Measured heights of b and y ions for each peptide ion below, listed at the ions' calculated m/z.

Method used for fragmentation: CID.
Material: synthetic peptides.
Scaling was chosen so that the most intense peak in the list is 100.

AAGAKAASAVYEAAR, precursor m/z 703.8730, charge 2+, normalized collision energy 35
  peak 1008.511 I=100 (y10)
  peak 937.474 I=85 (y9)
  peak 866.437 I=55 (y8)
  peak 568.807 I=28 (y11(2+))
  peak 779.405 I=21 (y7)
  peak 609.299 I=19 (y5)
  peak 470.272 I=18 (b6)
  peak 632.836 I=17 (y13(2+))
  peak 1136.606 I=15 (y11)
  peak 541.309 I=13 (b7)
  peak 399.235 I=10 (b5)
  peak 271.140 I=8 (b4)
  peak 271.158 I=8 (b7(2+))
  peak 668.354 I=8 (y14(2+))
  peak 798.447 I=7 (b10)
  peak 708.367 I=7 (y6)
  peak 628.341 I=6 (b8)
  peak 317.193 I=6 (y3)
  peak 1090.553 I=5 (b12)
  peak 446.236 I=4 (y4)
  peak 604.325 I=4 (y12(2+))
  peak 961.510 I=3 (b11)
  peak 1232.627 I=2 (b14)
  peak 1264.664 I=1 (y13)
  peak 200.103 I=1 (b3)
  peak 545.780 I=1 (b12(2+))
  peak 1161.590 I=1 (b13)
  peak 1207.643 I=1 (y12)
  peak 246.156 I=1 (y2)
  peak 581.299 I=1 (b13(2+))
  peak 616.817 I=1 (b14(2+))
  peak 481.259 I=1 (b11(2+))
  peak 350.193 I=1 (b9(2+))
  peak 699.378 I=1 (b9)

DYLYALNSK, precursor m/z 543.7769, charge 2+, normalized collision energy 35
  peak 695.372 I=100 (y6)
  peak 808.456 I=67 (y7)
  peak 279.098 I=47 (b2)
  peak 392.182 I=46 (b3)
  peak 532.309 I=40 (y5)
  peak 461.272 I=17 (y4)
  peak 348.188 I=17 (y3)
  peak 348.190 I=17 (y6(2+))
  peak 739.366 I=15 (b6)
  peak 626.282 I=13 (b5)
  peak 555.245 I=12 (b4)
  peak 404.732 I=6 (y7(2+))
  peak 853.409 I=3 (b7)
  peak 234.145 I=3 (y2)
  peak 486.263 I=2 (y8(2+))
  peak 940.441 I=1 (b8)
  peak 971.520 I=1 (y8)
  peak 231.140 I=1 (y4(2+))

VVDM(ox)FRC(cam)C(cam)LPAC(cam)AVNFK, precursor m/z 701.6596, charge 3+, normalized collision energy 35
  peak 906.450 I=100 (y8)
  peak 952.917 I=60 (y15(2+))
  peak 599.264 I=59 (b9(2+))
  peak 453.729 I=50 (y8(2+))
  peak 1197.521 I=22 (b9)
  peak 542.722 I=15 (b8(2+))
  peak 683.309 I=14 (b11(2+))
  peak 738.360 I=13 (y6)
  peak 809.397 I=8 (y7)
  peak 590.286 I=6 (y10(2+))
  peak 848.377 I=6 (b14(2+))
  peak 670.301 I=5 (y11(2+))
  peak 895.404 I=5 (y14(2+))
  peak 647.791 I=5 (b10(2+))
  peak 748.352 I=5 (y12(2+))
  peak 578.330 I=4 (y5)
  peak 821.886 I=4 (y13(2+))
  peak 798.843 I=4 (b13(2+))
  peak 408.224 I=4 (y3)
  peak 1084.437 I=3 (b8)
  peak 764.376 I=3 (b6)
  peak 905.399 I=3 (b15(2+))
  peak 507.293 I=3 (y4)
  peak 924.407 I=2 (b7)
  peak 510.271 I=2 (y9(2+))
  peak 461.206 I=2 (b4)
  peak 608.275 I=2 (b5)
  peak 978.933 I=1 (b16(2+))
  peak 1019.534 I=1 (y9)
  peak 314.171 I=1 (b3)
  peak 369.684 I=1 (y6(2+))
  peak 462.707 I=1 (b7(2+))
  peak 1179.565 I=1 (y10)
  peak 294.181 I=1 (y2)
  peak 1365.611 I=1 (b11)
  peak 405.202 I=1 (y7(2+))
  peak 199.144 I=1 (b2)
  peak 1596.679 I=1 (b13)
  peak 1339.596 I=1 (y11)
  peak 254.150 I=1 (y4(2+))
  peak 1495.697 I=1 (y12)

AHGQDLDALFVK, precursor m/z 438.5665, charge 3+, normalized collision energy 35
  peak 692.398 I=100 (y6)
  peak 311.651 I=95 (b6(2+))
  peak 577.371 I=35 (y5)
  peak 369.164 I=35 (b7(2+))
  peak 404.683 I=32 (b8(2+))
  peak 393.250 I=28 (y3)
  peak 506.334 I=26 (y4)
  peak 346.703 I=25 (y6(2+))
  peak 289.189 I=22 (y5(2+))
  peak 509.210 I=19 (b5)
  peak 461.225 I=15 (b9(2+))
  peak 584.293 I=15 (b11(2+))
  peak 622.294 I=12 (b6)
  peak 534.759 I=9 (b10(2+))
  peak 394.183 I=9 (b4)
  peak 403.245 I=5 (y7(2+))
  peak 737.321 I=4 (b7)
  peak 246.181 I=4 (y2)
  peak 147.113 I=4 (y1)
  peak 808.358 I=3 (b8)
  peak 255.109 I=2 (b5(2+))
  peak 253.670 I=2 (y4(2+))
  peak 805.482 I=1 (y7)
  peak 209.103 I=1 (b2)
  peak 553.298 I=1 (y10(2+))
  peak 1068.511 I=1 (b10)
  peak 266.125 I=1 (b3)
  peak 921.442 I=1 (b9)
  peak 621.828 I=1 (y11(2+))
  peak 460.758 I=1 (y8(2+))
  peak 524.787 I=1 (y9(2+))
  peak 197.128 I=1 (y3(2+))
  peak 920.509 I=1 (y8)

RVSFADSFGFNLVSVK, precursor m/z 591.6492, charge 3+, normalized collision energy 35
  peak 720.867 I=100 (b13(2+))
  peak 333.213 I=63 (y3)
  peak 863.499 I=53 (y8)
  peak 671.333 I=43 (b12(2+))
  peak 432.253 I=40 (y8(2+))
  peak 432.282 I=40 (y4)
  peak 484.235 I=30 (b9(2+))
  peak 806.477 I=23 (y7)
  peak 659.409 I=21 (y6)
  peak 557.769 I=21 (b10(2+))
  peak 763.373 I=21 (b7)
  peak 813.917 I=20 (b15(2+))
  peak 455.725 I=18 (b8(2+))
  peak 764.383 I=18 (b14(2+))
  peak 549.303 I=14 (y10(2+))
  peak 545.366 I=10 (y5)
  peak 403.742 I=9 (y7(2+))
  peak 614.791 I=9 (b11(2+))
  peak 561.314 I=8 (b5)
  peak 676.341 I=8 (b6)
  peak 505.787 I=8 (y9(2+))
  peak 382.190 I=7 (b7(2+))
  peak 910.442 I=7 (b8)
  peak 967.463 I=5 (b9)
  peak 1010.567 I=4 (y9)
  peak 490.277 I=4 (b4)
  peak 246.181 I=3 (y2)
  peak 330.208 I=2 (y6(2+))
  peak 606.817 I=2 (y11(2+))
  peak 343.209 I=2 (b3)
  peak 808.920 I=2 (y15(2+))
  peak 715.869 I=1 (y13(2+))
  peak 338.674 I=1 (b6(2+))
  peak 256.177 I=1 (b2)
  peak 273.186 I=1 (y5(2+))
  peak 759.385 I=1 (y14(2+))
  peak 1114.532 I=1 (b10)
  peak 642.335 I=1 (y12(2+))
  peak 281.161 I=1 (b5(2+))
  peak 1097.599 I=1 (y10)
  peak 1228.575 I=1 (b11)
  peak 1341.659 I=1 (b12)

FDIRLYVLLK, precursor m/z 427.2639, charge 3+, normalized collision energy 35
  peak 566.858 I=100 (y9(2+))
  peak 567.340 I=100 (b9(2+))
  peak 509.345 I=82 (y8(2+))
  peak 263.103 I=15 (b2)
  peak 472.349 I=13 (y4)
  peak 452.803 I=10 (y7(2+))
  peak 373.281 I=10 (y3)
  peak 404.721 I=7 (b6(2+))
  peak 635.413 I=3 (y5)
  peak 260.197 I=3 (y2)
  peak 645.372 I=3 (b5)
  peak 808.435 I=2 (b6)
  peak 454.255 I=2 (b7(2+))
  peak 236.678 I=2 (y4(2+))
  peak 147.113 I=2 (y1)
  peak 266.648 I=2 (b4(2+))
  peak 532.288 I=2 (b4)
  peak 1020.588 I=2 (b8)
  peak 907.504 I=2 (b7)
  peak 318.210 I=1 (y5(2+))
  peak 748.497 I=1 (y6)
  peak 323.190 I=1 (b5(2+))
  peak 376.187 I=1 (b3)
  peak 374.752 I=1 (y6(2+))
  peak 187.144 I=1 (y3(2+))

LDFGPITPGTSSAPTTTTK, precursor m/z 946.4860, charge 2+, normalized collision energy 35
  peak 1148.579 I=100 (y12)
  peak 1249.627 I=26 (y13)
  peak 744.393 I=25 (b7)
  peak 832.430 I=13 (y17(2+))
  peak 648.356 I=13 (y6)
  peak 730.386 I=13 (y15(2+))
  peak 758.896 I=8 (y16(2+))
  peak 643.345 I=8 (b6)
  peak 1244.616 I=6 (b13)
  peak 893.457 I=5 (y9)
  peak 625.317 I=3 (y13(2+))
  peak 1459.764 I=3 (y15)
  peak 1051.527 I=3 (y11)
  peak 806.425 I=3 (y8)
  peak 999.515 I=2 (b10)
  peak 719.393 I=2 (y7)
  peak 994.505 I=2 (y10)
  peak 530.261 I=2 (b5)
  peak 1086.547 I=1 (b11)
  peak 450.256 I=1 (y4)
  peak 1173.579 I=1 (b12)
  peak 1745.859 I=1 (b18)
  peak 1516.785 I=1 (y16)
  peak 1362.711 I=1 (y14)
  peak 841.445 I=1 (b8)
  peak 898.467 I=1 (b9)
  peak 551.304 I=1 (y5)
  peak 349.208 I=1 (y3)
  peak 433.208 I=1 (b4)
  peak 1543.764 I=1 (b16)
  peak 574.793 I=1 (y12(2+))
  peak 1644.812 I=1 (b17)
  peak 1442.716 I=1 (b15)
  peak 889.944 I=1 (y18(2+))
  peak 447.232 I=1 (y9(2+))
  peak 376.187 I=1 (b3)
  peak 497.756 I=1 (y10(2+))
  peak 1341.668 I=1 (b14)
  peak 526.267 I=1 (y11(2+))
  peak 1663.854 I=1 (y17)

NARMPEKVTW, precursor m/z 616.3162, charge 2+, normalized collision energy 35
  peak 514.271 I=100 (b9(2+))
  peak 926.488 I=84 (b8)
  peak 306.145 I=58 (y2)
  peak 463.747 I=54 (b8(2+))
  peak 827.419 I=44 (b7)
  peak 699.324 I=29 (b6)
  peak 473.229 I=27 (b4)
  peak 523.776 I=21 (y8(2+))
  peak 205.097 I=15 (y1)
  peak 342.188 I=13 (b3)
  peak 414.213 I=9 (b7(2+))
  peak 533.308 I=9 (y4)
  peak 759.404 I=9 (y6)
  peak 1027.535 I=7 (b9)
  peak 405.213 I=6 (y3)
  peak 559.295 I=4 (y9(2+))
  peak 890.444 I=4 (y7)
  peak 570.282 I=3 (b5)
  peak 1046.545 I=2 (y8)
  peak 186.087 I=1 (b2)
  peak 662.351 I=1 (y5)
  peak 1117.582 I=1 (y9)
  peak 350.166 I=1 (b6(2+))